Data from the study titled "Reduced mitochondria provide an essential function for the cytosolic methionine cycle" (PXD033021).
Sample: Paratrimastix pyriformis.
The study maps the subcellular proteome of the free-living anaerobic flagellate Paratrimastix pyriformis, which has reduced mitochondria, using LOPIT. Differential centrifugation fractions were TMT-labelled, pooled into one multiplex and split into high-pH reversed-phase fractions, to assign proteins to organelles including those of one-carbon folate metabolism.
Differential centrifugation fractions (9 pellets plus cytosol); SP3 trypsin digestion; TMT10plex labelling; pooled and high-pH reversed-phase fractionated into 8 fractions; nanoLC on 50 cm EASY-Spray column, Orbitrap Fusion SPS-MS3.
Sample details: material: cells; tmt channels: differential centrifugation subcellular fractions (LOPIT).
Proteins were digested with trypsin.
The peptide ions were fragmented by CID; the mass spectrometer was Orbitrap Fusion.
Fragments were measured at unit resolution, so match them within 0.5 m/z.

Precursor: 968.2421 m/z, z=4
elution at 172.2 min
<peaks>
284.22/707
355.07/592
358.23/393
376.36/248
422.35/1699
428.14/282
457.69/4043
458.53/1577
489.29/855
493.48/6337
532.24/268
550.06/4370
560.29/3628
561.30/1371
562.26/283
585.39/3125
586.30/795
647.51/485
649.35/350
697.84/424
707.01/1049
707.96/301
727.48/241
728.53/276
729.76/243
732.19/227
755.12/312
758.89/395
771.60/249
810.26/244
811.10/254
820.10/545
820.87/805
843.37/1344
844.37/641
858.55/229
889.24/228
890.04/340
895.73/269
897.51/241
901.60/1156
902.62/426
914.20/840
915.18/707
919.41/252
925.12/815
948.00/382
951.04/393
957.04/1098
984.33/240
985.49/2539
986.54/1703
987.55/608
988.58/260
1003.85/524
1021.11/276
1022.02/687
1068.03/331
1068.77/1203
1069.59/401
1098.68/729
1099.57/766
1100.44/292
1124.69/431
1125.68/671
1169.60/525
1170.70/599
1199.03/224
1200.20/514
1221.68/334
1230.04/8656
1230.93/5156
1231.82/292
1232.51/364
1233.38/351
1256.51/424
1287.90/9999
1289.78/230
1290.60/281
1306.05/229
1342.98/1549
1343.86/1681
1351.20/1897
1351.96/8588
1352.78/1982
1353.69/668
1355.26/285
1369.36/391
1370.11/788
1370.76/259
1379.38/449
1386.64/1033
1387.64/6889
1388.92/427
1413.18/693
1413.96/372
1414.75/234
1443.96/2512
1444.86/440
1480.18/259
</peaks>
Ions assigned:
358.23	b1
422.35	b6++
457.69	b7++
489.29	b2
493.48	b8++
532.24	a3
550.06	b9++
560.29	b3
561.30	b3 13C
585.39	b10++
707.01	b12++ or y18-NH3+++
728.53	b5
810.26	y7
843.37	b6
844.37	b6 13C
914.20	b7
925.12	y24+++
985.49	b8
986.54	b8 13C
1068.03	y18++
1098.68	b9
1124.69	y19++
1169.60	b10
1230.04	y21++
1351.20	y23++
1386.64	y24++
Interpretation: [+229.1629]-QMAPADAALAQDPILEIDDFVMHQPLYLNASSR
Match confidence: firm
Modified residues: a TMT 6/10/11-plex tag on the N-terminus | Formula: C168[13C]4H270N43[15N]O53S2 | Theoretical neutral mass: 3868.9331 Da | Error: +1.6 ppm | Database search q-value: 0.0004 | From protein: Narbonolide/10-deoxymethynolide synthase PikA1 (PAPYR_8948, A0ABQ8U9J5) | Taxon: Paratrimastix pyriformis | Observed mass: 3868.939 Da | Order not shown by the fragments: P4-A5, Q11-D12, P13-I14, E16-L26, Y27-R33